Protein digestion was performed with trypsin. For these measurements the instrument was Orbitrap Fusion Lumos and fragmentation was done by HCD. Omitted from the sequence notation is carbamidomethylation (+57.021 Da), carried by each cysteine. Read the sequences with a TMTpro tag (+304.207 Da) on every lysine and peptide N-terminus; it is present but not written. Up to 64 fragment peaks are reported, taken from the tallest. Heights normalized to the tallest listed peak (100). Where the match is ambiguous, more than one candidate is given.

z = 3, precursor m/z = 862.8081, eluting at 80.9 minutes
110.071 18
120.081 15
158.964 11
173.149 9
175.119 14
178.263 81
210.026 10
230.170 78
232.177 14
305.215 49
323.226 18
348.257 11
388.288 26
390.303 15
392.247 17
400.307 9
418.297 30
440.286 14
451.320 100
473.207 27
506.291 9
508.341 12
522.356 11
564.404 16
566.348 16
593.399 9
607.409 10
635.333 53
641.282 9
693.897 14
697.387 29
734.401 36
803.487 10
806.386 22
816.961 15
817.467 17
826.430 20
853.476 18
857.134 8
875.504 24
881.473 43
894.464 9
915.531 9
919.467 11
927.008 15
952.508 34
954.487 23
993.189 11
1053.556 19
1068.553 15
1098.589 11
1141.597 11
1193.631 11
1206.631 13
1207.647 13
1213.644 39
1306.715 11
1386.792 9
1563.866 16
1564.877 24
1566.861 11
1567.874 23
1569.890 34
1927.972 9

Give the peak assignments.
120.08 immonium F; 305.22 cleaved tag; 392.25 b1; 451.32 y1; 506.29 b2; 566.35 y2; 635.33 b3; 693.90 y6++; 697.39 y3; 734.40 b4; 816.96 b9++; 817.47 b9++ isotope; 826.43 y4; 853.48 y9++; 857.13 p-NH3+++; 881.47 b5; 927.01 y10++; 952.51 b6; 954.49 y5; 1053.56 b7; 1068.55 b13++; 1386.79 y6

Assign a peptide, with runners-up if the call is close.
{"SNEVFATFKQEMDK": "firm, 99%"}

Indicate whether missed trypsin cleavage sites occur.
Number missed: 1, directly after K9.

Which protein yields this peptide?
Beta-taxilin (Txlnb, Q8VBT1), residues 380 to 393.

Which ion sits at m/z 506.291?
The signal at m/z 506.291 is annotated b2: the first 2 residues (SN), charge 1+.

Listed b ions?
b1, b2, b3, b4, b5, b6, b7, b9 and b13.